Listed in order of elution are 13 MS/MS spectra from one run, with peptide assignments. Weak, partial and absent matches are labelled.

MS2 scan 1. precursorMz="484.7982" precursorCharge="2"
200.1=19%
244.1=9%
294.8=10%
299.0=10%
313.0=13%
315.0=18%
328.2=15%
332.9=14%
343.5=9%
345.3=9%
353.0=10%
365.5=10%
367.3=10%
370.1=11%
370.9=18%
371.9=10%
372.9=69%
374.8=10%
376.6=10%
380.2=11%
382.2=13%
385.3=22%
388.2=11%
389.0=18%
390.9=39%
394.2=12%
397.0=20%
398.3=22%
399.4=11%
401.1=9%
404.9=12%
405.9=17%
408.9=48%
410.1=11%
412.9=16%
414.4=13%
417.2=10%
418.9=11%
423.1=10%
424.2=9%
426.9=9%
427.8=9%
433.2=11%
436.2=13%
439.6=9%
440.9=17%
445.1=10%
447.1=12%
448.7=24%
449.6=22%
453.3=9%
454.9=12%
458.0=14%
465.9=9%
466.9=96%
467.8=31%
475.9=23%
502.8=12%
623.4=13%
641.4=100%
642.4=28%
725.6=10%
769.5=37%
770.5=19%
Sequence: not identified

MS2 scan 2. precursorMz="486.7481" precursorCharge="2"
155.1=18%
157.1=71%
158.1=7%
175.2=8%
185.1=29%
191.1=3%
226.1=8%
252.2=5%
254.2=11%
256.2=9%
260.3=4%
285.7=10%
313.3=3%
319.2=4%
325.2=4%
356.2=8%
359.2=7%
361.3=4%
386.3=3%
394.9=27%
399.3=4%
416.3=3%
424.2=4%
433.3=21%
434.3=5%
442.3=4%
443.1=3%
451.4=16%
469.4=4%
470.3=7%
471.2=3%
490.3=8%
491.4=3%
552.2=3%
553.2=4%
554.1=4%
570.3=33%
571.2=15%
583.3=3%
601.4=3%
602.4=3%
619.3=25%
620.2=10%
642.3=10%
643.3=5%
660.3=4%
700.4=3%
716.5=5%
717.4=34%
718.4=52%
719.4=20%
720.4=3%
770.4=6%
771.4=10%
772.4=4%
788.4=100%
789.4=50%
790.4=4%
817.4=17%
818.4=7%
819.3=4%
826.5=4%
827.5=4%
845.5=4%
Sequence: AIAFHNGDK, probability 0.99
Matched peaks:
155.1=18% [?]
157.1=71% [a2]
158.1=7% [?]
175.2=8% [?]
185.1=29% [b2]
191.1=3% [?]
226.1=8% [?]
252.2=5% [?]
254.2=11% [?]
256.2=9% [b3]
260.3=4% [?]
285.7=10% [y5^2]
313.3=3% [?]
319.2=4% [y3]
325.2=4% [?]
356.2=8% [b7^2]
359.2=7% [y6^2]
361.3=4% [?]
386.3=3% [?]
394.9=27% [y7^2]
399.3=4% [?]
416.3=3% [y4-17]
424.2=4% [?]
433.3=21% [y4]
434.3=5% [y4 13C]
442.3=4% [?]
443.1=3% [?]
451.4=16% [y8^2]
469.4=4% [?]
470.3=7% [?]
471.2=3% [?]
490.3=8% [?]
491.4=3% [?]
552.2=3% [y5-18]
553.2=4% [y5-17]
554.1=4% [?]
570.3=33% [y5]
571.2=15% [y5 13C]
583.3=3% [?]
601.4=3% [?]
602.4=3% [?]
619.3=25% [?]
620.2=10% [?]
642.3=10% [?]
643.3=5% [?]
660.3=4% [?]
700.4=3% [y6-17]
716.5=5% [?]
717.4=34% [y6]
718.4=52% [?]
719.4=20% [?]
720.4=3% [?]
770.4=6% [y7-18]
771.4=10% [y7-17]
772.4=4% [y7-17 13C]
788.4=100% [y7]
789.4=50% [y7 13C]
790.4=4% [?]
817.4=17% [?]
818.4=7% [?]
819.3=4% [?]
826.5=4% [b8]
827.5=4% [?]
845.5=4% [?]

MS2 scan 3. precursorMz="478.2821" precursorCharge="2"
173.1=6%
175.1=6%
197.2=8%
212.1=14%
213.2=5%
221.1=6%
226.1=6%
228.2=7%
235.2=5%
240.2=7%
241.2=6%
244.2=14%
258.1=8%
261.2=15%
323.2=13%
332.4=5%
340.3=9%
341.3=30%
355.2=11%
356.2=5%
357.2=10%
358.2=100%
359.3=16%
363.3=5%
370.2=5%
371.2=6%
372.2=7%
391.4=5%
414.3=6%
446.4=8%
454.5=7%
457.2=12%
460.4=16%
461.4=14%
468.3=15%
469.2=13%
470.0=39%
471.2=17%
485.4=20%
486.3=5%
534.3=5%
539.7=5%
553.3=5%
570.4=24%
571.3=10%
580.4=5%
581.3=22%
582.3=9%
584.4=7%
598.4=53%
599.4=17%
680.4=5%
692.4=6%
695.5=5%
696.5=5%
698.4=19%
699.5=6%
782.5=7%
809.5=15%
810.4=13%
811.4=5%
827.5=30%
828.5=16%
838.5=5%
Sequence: KENIIPNK, probability 0.98
Matched peaks:
173.1=6% [?]
175.1=6% [?]
197.2=8% [?]
212.1=14% [?]
213.2=5% [?]
221.1=6% [?]
226.1=6% [?]
228.2=7% [?]
235.2=5% [?]
240.2=7% [b2-18]
241.2=6% [?]
244.2=14% [y2-17]
258.1=8% [b2]
261.2=15% [y2]
323.2=13% [?]
332.4=5% [?]
340.3=9% [y3-18]
341.3=30% [?]
355.2=11% [b3-17]
356.2=5% [?]
357.2=10% [?]
358.2=100% [y3]
359.3=16% [y3 13C]
363.3=5% [?]
370.2=5% [?]
371.2=6% [?]
372.2=7% [b3]
391.4=5% [?]
414.3=6% [y7^2]
446.4=8% [?]
454.5=7% [?]
457.2=12% [?]
460.4=16% [?]
461.4=14% [?]
468.3=15% [b4-17]
469.2=13% [?]
470.0=39% [?]
471.2=17% [?]
485.4=20% [b4]
486.3=5% [b4 13C]
534.3=5% [?]
539.7=5% [?]
553.3=5% [?]
570.4=24% [a5]
571.3=10% [?]
580.4=5% [b5-18]
581.3=22% [b5-17]
582.3=9% [b5-17 13C]
584.4=7% [y5]
598.4=53% [b5]
599.4=17% [b5 13C]
680.4=5% [?]
692.4=6% [?]
695.5=5% [b6]
696.5=5% [?]
698.4=19% [y6]
699.5=6% [y6 13C]
782.5=7% [?]
809.5=15% [b7]
810.4=13% [?]
811.4=5% [?]
827.5=30% [y7]
828.5=16% [y7 13C]
838.5=5% [?]

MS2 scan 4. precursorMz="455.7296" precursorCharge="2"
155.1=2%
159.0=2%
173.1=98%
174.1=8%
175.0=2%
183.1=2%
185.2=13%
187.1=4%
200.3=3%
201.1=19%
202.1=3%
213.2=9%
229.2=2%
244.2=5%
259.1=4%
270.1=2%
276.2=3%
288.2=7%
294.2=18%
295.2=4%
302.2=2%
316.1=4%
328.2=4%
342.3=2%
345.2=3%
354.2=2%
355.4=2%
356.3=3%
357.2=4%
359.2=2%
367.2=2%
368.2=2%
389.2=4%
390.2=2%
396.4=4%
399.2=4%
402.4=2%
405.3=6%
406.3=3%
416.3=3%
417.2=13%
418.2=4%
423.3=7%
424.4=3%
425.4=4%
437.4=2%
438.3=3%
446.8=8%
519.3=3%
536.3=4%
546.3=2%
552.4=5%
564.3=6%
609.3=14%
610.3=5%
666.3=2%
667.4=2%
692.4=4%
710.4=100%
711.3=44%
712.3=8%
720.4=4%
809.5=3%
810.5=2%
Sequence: TVTGEEFK, probability 0.90
Matched peaks:
155.1=2% [?]
159.0=2% [?]
173.1=98% [a2]
174.1=8% [?]
175.0=2% [?]
183.1=2% [b2-18]
185.2=13% [?]
187.1=4% [?]
200.3=3% [?]
201.1=19% [b2]
202.1=3% [?]
213.2=9% [?]
229.2=2% [?]
244.2=5% [?]
259.1=4% [?]
270.1=2% [?]
276.2=3% [y2-18]
288.2=7% [?]
294.2=18% [y2]
295.2=4% [?]
302.2=2% [b3]
316.1=4% [?]
328.2=4% [?]
342.3=2% [?]
345.2=3% [?]
354.2=2% [?]
355.4=2% [?]
356.3=3% [?]
357.2=4% [?]
359.2=2% [b4]
367.2=2% [?]
368.2=2% [?]
389.2=4% [?]
390.2=2% [?]
396.4=4% [?]
399.2=4% [?]
402.4=2% [?]
405.3=6% [?]
406.3=3% [?]
416.3=3% [?]
417.2=13% [?]
418.2=4% [?]
423.3=7% [y3]
424.4=3% [?]
425.4=4% [?]
437.4=2% [?]
438.3=3% [?]
446.8=8% [?]
519.3=3% [?]
536.3=4% [?]
546.3=2% [?]
552.4=5% [y4]
564.3=6% [?]
609.3=14% [y5]
610.3=5% [y5 13C]
666.3=2% [?]
667.4=2% [?]
692.4=4% [y6-18]
710.4=100% [y6]
711.3=44% [y6 13C]
712.3=8% [?]
720.4=4% [?]
809.5=3% [y7]
810.5=2% [?]

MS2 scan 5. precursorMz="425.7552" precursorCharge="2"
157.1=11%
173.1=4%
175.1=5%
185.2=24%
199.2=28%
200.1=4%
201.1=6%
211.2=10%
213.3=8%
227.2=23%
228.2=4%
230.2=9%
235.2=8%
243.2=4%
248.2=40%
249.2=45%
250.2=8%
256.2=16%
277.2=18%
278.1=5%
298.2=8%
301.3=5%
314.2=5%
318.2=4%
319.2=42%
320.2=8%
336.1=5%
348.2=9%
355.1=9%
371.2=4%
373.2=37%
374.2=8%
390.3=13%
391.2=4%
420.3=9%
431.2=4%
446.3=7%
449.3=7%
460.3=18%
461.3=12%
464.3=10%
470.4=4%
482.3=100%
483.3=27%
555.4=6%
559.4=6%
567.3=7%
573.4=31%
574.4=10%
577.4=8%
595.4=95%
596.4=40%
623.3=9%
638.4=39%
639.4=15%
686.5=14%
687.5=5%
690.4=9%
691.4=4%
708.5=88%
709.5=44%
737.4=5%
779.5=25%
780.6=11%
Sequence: AALLYATK, probability 0.98
Matched peaks:
157.1=11% [?]
173.1=4% [?]
175.1=5% [?]
185.2=24% [?]
199.2=28% [?]
200.1=4% [?]
201.1=6% [?]
211.2=10% [?]
213.3=8% [?]
227.2=23% [?]
228.2=4% [?]
230.2=9% [y2-18]
235.2=8% [?]
243.2=4% [?]
248.2=40% [y2]
249.2=45% [?]
250.2=8% [?]
256.2=16% [b3]
277.2=18% [?]
278.1=5% [?]
298.2=8% [y5^2]
301.3=5% [y3-18]
314.2=5% [?]
318.2=4% [?]
319.2=42% [y3]
320.2=8% [?]
336.1=5% [?]
348.2=9% [?]
355.1=9% [?]
371.2=4% [?]
373.2=37% [?]
374.2=8% [?]
390.3=13% [y7^2]
391.2=4% [?]
420.3=9% [?]
431.2=4% [?]
446.3=7% [?]
449.3=7% [?]
460.3=18% [?]
461.3=12% [?]
464.3=10% [y4-18]
470.4=4% [?]
482.3=100% [y4]
483.3=27% [y4 13C]
555.4=6% [?]
559.4=6% [?]
567.3=7% [?]
573.4=31% [?]
574.4=10% [?]
577.4=8% [y5-18]
595.4=95% [y5]
596.4=40% [y5 13C]
623.3=9% [?]
638.4=39% [?]
639.4=15% [?]
686.5=14% [b7-18]
687.5=5% [b7-18 13C]
690.4=9% [y6-18]
691.4=4% [?]
708.5=88% [y6]
709.5=44% [y6 13C]
737.4=5% [?]
779.5=25% [y7]
780.6=11% [y7 13C]

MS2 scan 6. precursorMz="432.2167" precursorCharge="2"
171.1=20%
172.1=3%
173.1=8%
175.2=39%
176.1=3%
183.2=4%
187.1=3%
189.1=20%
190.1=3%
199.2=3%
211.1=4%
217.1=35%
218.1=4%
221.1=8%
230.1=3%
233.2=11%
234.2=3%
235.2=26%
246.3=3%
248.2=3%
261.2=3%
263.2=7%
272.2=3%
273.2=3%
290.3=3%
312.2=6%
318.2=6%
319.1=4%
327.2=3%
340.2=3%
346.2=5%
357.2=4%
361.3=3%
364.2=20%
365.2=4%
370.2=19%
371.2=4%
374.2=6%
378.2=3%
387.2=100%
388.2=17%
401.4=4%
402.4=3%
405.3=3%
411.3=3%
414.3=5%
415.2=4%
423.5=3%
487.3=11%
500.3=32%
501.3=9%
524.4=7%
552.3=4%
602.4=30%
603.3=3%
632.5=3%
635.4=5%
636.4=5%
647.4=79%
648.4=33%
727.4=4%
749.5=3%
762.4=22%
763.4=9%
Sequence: TDFIPDR, probability 0.90
Matched peaks:
171.1=20% [?]
172.1=3% [?]
173.1=8% [?]
175.2=39% [y1]
176.1=3% [?]
183.2=4% [?]
187.1=3% [?]
189.1=20% [a2]
190.1=3% [?]
199.2=3% [b2-18]
211.1=4% [?]
217.1=35% [b2]
218.1=4% [?]
221.1=8% [?]
230.1=3% [?]
233.2=11% [?]
234.2=3% [?]
235.2=26% [?]
246.3=3% [?]
248.2=3% [?]
261.2=3% [?]
263.2=7% [?]
272.2=3% [?]
273.2=3% [y2-17]
290.3=3% [y2]
312.2=6% [?]
318.2=6% [?]
319.1=4% [?]
327.2=3% [?]
340.2=3% [?]
346.2=5% [b3-18]
357.2=4% [?]
361.3=3% [?]
364.2=20% [b3]
365.2=4% [b3 13C]
370.2=19% [y3-17]
371.2=4% [y3-17 13C]
374.2=6% [?]
378.2=3% [?]
387.2=100% [y3]
388.2=17% [y3 13C]
401.4=4% [?]
402.4=3% [?]
405.3=3% [?]
411.3=3% [?]
414.3=5% [?]
415.2=4% [?]
423.5=3% [?]
487.3=11% [?]
500.3=32% [y4]
501.3=9% [y4 13C]
524.4=7% [?]
552.3=4% [?]
602.4=30% [?]
603.3=3% [?]
632.5=3% [?]
635.4=5% [?]
636.4=5% [?]
647.4=79% [y5]
648.4=33% [y5 13C]
727.4=4% [?]
749.5=3% [?]
762.4=22% [y6]
763.4=9% [y6 13C]

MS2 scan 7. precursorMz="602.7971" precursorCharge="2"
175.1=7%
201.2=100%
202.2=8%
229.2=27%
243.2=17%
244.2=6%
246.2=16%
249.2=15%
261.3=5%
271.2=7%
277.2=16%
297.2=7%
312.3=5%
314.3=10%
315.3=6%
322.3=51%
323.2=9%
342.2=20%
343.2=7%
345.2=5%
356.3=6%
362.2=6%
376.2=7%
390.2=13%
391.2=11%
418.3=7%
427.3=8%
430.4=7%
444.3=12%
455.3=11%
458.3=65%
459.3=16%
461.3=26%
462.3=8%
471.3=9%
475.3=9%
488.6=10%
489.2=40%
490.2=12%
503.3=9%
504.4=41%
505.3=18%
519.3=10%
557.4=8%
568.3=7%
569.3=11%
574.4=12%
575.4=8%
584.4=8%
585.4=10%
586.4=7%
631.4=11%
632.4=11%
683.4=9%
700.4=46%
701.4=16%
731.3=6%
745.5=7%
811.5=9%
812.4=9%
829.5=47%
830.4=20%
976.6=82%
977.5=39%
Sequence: DIFENQPDVK, probability 0.90
Matched peaks:
175.1=7% [?]
201.2=100% [a2]
202.2=8% [?]
229.2=27% [b2]
243.2=17% [?]
244.2=6% [?]
246.2=16% [y2]
249.2=15% [?]
261.3=5% [?]
271.2=7% [?]
277.2=16% [?]
297.2=7% [?]
312.3=5% [?]
314.3=10% [?]
315.3=6% [?]
322.3=51% [?]
323.2=9% [?]
342.2=20% [?]
343.2=7% [?]
345.2=5% [?]
356.3=6% [?]
362.2=6% [?]
376.2=7% [b3]
390.2=13% [?]
391.2=11% [?]
418.3=7% [?]
427.3=8% [?]
430.4=7% [?]
444.3=12% [?]
455.3=11% [?]
458.3=65% [y4]
459.3=16% [y4 13C]
461.3=26% [?]
462.3=8% [?]
471.3=9% [?]
475.3=9% [?]
488.6=10% [?]
489.2=40% [y8^2]
490.2=12% [?]
503.3=9% [?]
504.4=41% [?]
505.3=18% [b4]
519.3=10% [?]
557.4=8% [?]
568.3=7% [y5-18]
569.3=11% [y5-17]
574.4=12% [?]
575.4=8% [?]
584.4=8% [?]
585.4=10% [?]
586.4=7% [?]
631.4=11% [?]
632.4=11% [?]
683.4=9% [y6-17]
700.4=46% [y6]
701.4=16% [y6 13C]
731.3=6% [?]
745.5=7% [?]
811.5=9% [y7-18]
812.4=9% [y7-17]
829.5=47% [y7]
830.4=20% [y7 13C]
976.6=82% [y8]
977.5=39% [y8 13C]

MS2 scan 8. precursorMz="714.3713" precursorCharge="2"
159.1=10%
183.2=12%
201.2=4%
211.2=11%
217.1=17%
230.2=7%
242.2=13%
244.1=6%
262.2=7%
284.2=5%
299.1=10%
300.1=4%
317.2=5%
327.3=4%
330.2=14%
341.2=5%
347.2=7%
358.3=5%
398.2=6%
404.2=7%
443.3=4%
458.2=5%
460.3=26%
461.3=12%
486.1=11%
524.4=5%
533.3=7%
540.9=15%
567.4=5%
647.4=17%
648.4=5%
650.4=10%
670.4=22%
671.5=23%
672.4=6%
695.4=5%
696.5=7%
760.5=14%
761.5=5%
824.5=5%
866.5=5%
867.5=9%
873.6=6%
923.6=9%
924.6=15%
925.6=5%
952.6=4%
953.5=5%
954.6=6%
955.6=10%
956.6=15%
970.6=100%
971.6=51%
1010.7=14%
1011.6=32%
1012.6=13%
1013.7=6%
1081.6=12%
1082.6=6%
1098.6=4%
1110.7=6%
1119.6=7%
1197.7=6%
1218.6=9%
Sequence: TDIQPLINEGAEK, probability 0.99
Matched peaks:
159.1=10% [?]
183.2=12% [?]
201.2=4% [?]
211.2=11% [?]
217.1=17% [b2]
230.2=7% [?]
242.2=13% [?]
244.1=6% [?]
262.2=7% [?]
284.2=5% [?]
299.1=10% [?]
300.1=4% [?]
317.2=5% [?]
327.3=4% [?]
330.2=14% [b3]
341.2=5% [?]
347.2=7% [y3]
358.3=5% [?]
398.2=6% [?]
404.2=7% [y4]
443.3=4% [?]
458.2=5% [b4]
460.3=26% [?]
461.3=12% [?]
486.1=11% [y9^2]
524.4=5% [?]
533.3=7% [y5]
540.9=15% [y10-18^2]
567.4=5% [?]
647.4=17% [y6]
648.4=5% [y6 13C]
650.4=10% [b6-18]
670.4=22% [?]
671.5=23% [?]
672.4=6% [?]
695.4=5% [?]
696.5=7% [?]
760.5=14% [y7]
761.5=5% [y7 13C]
824.5=5% [?]
866.5=5% [?]
867.5=9% [a8]
873.6=6% [y8]
923.6=9% [?]
924.6=15% [?]
925.6=5% [?]
952.6=4% [y9-18]
953.5=5% [y9-17]
954.6=6% [?]
955.6=10% [?]
956.6=15% [?]
970.6=100% [y9]
971.6=51% [y9 13C]
1010.7=14% [?]
1011.6=32% [?]
1012.6=13% [?]
1013.7=6% [?]
1081.6=12% [b10]
1082.6=6% [b10 13C]
1098.6=4% [y10]
1110.7=6% [?]
1119.6=7% [?]
1197.7=6% [?]
1218.6=9% [?]

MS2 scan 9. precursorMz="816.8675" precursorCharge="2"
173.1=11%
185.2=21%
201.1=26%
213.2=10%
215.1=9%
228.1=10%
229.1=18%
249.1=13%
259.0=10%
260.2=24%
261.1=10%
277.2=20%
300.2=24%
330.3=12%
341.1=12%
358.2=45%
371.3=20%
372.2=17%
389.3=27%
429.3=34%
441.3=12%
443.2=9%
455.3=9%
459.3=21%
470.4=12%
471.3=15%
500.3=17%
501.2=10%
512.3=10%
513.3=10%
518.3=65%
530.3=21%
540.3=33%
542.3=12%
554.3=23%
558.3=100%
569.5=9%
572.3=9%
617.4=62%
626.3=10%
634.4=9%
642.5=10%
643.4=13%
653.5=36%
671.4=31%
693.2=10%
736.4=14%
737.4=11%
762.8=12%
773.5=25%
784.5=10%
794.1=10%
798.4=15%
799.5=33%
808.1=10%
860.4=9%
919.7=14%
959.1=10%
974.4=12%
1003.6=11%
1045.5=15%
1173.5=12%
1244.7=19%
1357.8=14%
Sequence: not identified

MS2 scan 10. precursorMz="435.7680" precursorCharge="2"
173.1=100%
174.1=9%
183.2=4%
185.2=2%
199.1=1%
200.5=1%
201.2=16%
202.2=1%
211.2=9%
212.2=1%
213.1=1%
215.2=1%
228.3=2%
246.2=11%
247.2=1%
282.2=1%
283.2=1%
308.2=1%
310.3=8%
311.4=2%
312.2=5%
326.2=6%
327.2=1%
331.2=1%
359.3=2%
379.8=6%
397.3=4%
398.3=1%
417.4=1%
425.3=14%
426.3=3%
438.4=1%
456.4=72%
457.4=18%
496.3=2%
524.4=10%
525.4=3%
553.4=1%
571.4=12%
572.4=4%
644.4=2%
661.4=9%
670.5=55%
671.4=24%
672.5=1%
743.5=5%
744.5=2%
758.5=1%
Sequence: SIVDPLVK, probability 0.90
Matched peaks:
173.1=100% [a2]
174.1=9% [?]
183.2=4% [b2-18]
185.2=2% [?]
199.1=1% [?]
200.5=1% [?]
201.2=16% [b2]
202.2=1% [?]
211.2=9% [?]
212.2=1% [?]
213.1=1% [?]
215.2=1% [?]
228.3=2% [y2-18]
246.2=11% [y2]
247.2=1% [?]
282.2=1% [?]
283.2=1% [?]
308.2=1% [?]
310.3=8% [?]
311.4=2% [?]
312.2=5% [?]
326.2=6% [?]
327.2=1% [?]
331.2=1% [?]
359.3=2% [y3]
379.8=6% [?]
397.3=4% [b4-18]
398.3=1% [b4-18 13C]
417.4=1% [?]
425.3=14% [?]
426.3=3% [?]
438.4=1% [?]
456.4=72% [y4]
457.4=18% [y4 13C]
496.3=2% [?]
524.4=10% [?]
525.4=3% [?]
553.4=1% [?]
571.4=12% [y5]
572.4=4% [y5 13C]
644.4=2% [?]
661.4=9% [?]
670.5=55% [y6]
671.4=24% [y6 13C]
672.5=1% [?]
743.5=5% [?]
744.5=2% [?]
758.5=1% [?]

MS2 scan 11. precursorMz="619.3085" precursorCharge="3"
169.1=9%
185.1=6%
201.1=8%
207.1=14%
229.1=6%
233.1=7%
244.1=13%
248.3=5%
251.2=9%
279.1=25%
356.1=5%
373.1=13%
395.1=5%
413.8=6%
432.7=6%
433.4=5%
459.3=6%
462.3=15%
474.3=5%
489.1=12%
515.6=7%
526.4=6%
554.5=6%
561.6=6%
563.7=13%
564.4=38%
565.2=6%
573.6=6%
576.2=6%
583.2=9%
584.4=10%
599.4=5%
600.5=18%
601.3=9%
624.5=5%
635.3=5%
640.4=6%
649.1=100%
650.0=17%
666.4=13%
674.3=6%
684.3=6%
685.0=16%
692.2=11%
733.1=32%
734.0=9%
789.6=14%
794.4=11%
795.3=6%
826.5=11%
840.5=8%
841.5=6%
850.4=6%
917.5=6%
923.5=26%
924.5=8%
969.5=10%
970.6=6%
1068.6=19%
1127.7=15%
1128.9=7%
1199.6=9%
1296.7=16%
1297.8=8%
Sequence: YDLPAPMVETDKTFTK, probability 0.99
Matched peaks:
169.1=9% [?]
185.1=6% [?]
201.1=8% [?]
207.1=14% [?]
229.1=6% [?]
233.1=7% [?]
244.1=13% [?]
248.3=5% [y2]
251.2=9% [a2]
279.1=25% [b2]
356.1=5% [?]
373.1=13% [?]
395.1=5% [?]
413.8=6% [?]
432.7=6% [?]
433.4=5% [?]
459.3=6% [?]
462.3=15% [?]
474.3=5% [?]
489.1=12% [y13^3]
515.6=7% [?]
526.4=6% [?]
554.5=6% [?]
561.6=6% [?]
563.7=13% [?]
564.4=38% [?]
565.2=6% [?]
573.6=6% [?]
576.2=6% [?]
583.2=9% [?]
584.4=10% [?]
599.4=5% [?]
600.5=18% [y10^2]
601.3=9% [?]
624.5=5% [y5]
635.3=5% [?]
640.4=6% [?]
649.1=100% [y11^2]
650.0=17% [?]
666.4=13% [?]
674.3=6% [?]
684.3=6% [y12^2]
685.0=16% [?]
692.2=11% [?]
733.1=32% [y13^2]
734.0=9% [?]
789.6=14% [y14^2]
794.4=11% [?]
795.3=6% [?]
826.5=11% [?]
840.5=8% [y7]
841.5=6% [?]
850.4=6% [?]
917.5=6% [?]
923.5=26% [?]
924.5=8% [?]
969.5=10% [y8]
970.6=6% [y8 13C]
1068.6=19% [y9]
1127.7=15% [?]
1128.9=7% [?]
1199.6=9% [y10]
1296.7=16% [y11]
1297.8=8% [y11 13C]

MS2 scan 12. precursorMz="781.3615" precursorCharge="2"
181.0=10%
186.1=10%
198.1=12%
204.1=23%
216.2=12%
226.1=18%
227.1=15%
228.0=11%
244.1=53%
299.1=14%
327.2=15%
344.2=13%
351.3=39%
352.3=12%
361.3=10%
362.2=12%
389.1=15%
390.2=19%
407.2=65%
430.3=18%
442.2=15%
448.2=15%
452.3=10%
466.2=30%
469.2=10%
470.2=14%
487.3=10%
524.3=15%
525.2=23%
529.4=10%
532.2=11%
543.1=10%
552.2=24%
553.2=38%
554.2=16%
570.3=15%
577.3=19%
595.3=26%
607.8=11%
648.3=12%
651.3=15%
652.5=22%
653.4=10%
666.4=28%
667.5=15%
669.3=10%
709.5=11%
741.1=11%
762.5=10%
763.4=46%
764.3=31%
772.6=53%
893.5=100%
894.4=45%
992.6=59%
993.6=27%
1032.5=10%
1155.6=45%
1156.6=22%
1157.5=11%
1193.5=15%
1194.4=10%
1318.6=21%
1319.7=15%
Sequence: QDYYVINAEDFGK, probability 0.99
Matched peaks:
181.0=10% [?]
186.1=10% [y2-18]
198.1=12% [?]
204.1=23% [y2]
216.2=12% [a2]
226.1=18% [b2-18]
227.1=15% [?]
228.0=11% [?]
244.1=53% [b2]
299.1=14% [?]
327.2=15% [?]
344.2=13% [?]
351.3=39% [y3]
352.3=12% [y3 13C]
361.3=10% [?]
362.2=12% [?]
389.1=15% [b3-18]
390.2=19% [b3-17]
407.2=65% [b3]
430.3=18% [?]
442.2=15% [?]
448.2=15% [?]
452.3=10% [?]
466.2=30% [y4]
469.2=10% [?]
470.2=14% [?]
487.3=10% [?]
524.3=15% [?]
525.2=23% [?]
529.4=10% [?]
532.2=11% [?]
543.1=10% [?]
552.2=24% [b4-18]
553.2=38% [b4-17]
554.2=16% [b4-17 13C]
570.3=15% [b4]
577.3=19% [?]
595.3=26% [y5]
607.8=11% [?]
648.3=12% [y6-18]
651.3=15% [b5-18]
652.5=22% [?]
653.4=10% [?]
666.4=28% [y6]
667.5=15% [y6 13C]
669.3=10% [b5]
709.5=11% [?]
741.1=11% [?]
762.5=10% [?]
763.4=46% [y7-17]
764.3=31% [?]
772.6=53% [p-18^2]
893.5=100% [y8]
894.4=45% [y8 13C]
992.6=59% [y9]
993.6=27% [y9 13C]
1032.5=10% [?]
1155.6=45% [y10]
1156.6=22% [y10 13C]
1157.5=11% [?]
1193.5=15% [b10-18]
1194.4=10% [b10-18 13C]
1318.6=21% [y11]
1319.7=15% [y11 13C]

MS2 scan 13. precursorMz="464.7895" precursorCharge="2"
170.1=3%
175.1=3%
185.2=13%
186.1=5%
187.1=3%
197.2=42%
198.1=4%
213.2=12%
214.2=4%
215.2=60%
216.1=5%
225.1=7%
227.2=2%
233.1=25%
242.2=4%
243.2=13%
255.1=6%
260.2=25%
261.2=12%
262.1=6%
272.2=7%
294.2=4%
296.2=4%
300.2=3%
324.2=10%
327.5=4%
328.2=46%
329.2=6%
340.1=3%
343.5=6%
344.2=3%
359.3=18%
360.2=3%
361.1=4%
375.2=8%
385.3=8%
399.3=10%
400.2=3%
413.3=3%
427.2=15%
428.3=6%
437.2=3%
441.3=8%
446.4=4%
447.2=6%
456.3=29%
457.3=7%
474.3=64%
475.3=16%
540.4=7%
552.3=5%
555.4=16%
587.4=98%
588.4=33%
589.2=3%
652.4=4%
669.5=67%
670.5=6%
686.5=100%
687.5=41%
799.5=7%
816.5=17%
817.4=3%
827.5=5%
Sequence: EIVLDVIK, probability 0.95
Matched peaks:
170.1=3% [?]
175.1=3% [?]
185.2=13% [?]
186.1=5% [?]
187.1=3% [?]
197.2=42% [?]
198.1=4% [?]
213.2=12% [?]
214.2=4% [?]
215.2=60% [a2]
216.1=5% [?]
225.1=7% [b2-18]
227.2=2% [?]
233.1=25% [?]
242.2=4% [?]
243.2=13% [b2]
255.1=6% [?]
260.2=25% [y2]
261.2=12% [?]
262.1=6% [?]
272.2=7% [?]
294.2=4% [?]
296.2=4% [?]
300.2=3% [?]
324.2=10% [b3-18]
327.5=4% [?]
328.2=46% [?]
329.2=6% [?]
340.1=3% [?]
343.5=6% [?]
344.2=3% [?]
359.3=18% [y3]
360.2=3% [y3 13C]
361.1=4% [?]
375.2=8% [?]
385.3=8% [?]
399.3=10% [?]
400.2=3% [?]
413.3=3% [?]
427.2=15% [?]
428.3=6% [?]
437.2=3% [b4-18]
441.3=8% [?]
446.4=4% [?]
447.2=6% [?]
456.3=29% [?]
457.3=7% [?]
474.3=64% [y4]
475.3=16% [y4 13C]
540.4=7% [?]
552.3=5% [b5-18]
555.4=16% [?]
587.4=98% [y5]
588.4=33% [y5 13C]
589.2=3% [?]
652.4=4% [?]
669.5=67% [b6]
670.5=6% [b6 13C]
686.5=100% [y6]
687.5=41% [y6 13C]
799.5=7% [y7]
816.5=17% [?]
817.4=3% [?]
827.5=5% [?]

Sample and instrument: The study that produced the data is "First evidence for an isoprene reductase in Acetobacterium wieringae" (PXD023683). Sample details: organism: enrichment culture (Acetobacterium wieringae and Comamonas sp.); material: cells; medium: H2/bicarbonate minimal medium; treatment: no isoprene; time: 10 days. Proteins were proteolysed with trypsin. Acquisition details: instrument Orbitrap Fusion Lumos, fragmentation HCD. Low-resolution MS/MS; allow 0.5 m/z on fragment masses.